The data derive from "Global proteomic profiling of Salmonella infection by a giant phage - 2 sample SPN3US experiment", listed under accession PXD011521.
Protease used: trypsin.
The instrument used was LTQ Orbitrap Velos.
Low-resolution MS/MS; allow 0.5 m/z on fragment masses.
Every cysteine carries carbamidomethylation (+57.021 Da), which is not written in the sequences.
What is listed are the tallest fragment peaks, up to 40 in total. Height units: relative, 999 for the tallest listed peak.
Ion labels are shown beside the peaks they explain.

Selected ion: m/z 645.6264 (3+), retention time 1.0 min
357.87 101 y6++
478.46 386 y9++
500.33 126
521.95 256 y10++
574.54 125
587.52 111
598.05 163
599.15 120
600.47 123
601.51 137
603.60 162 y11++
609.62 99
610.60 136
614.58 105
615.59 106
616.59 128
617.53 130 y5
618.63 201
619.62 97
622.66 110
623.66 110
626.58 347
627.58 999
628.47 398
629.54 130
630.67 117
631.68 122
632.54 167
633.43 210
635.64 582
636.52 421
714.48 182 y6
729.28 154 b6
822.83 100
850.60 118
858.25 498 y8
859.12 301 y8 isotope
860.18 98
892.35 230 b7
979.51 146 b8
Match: TDYDAYYSPGSPLIDTR via the M+1 peak (confidence 40%)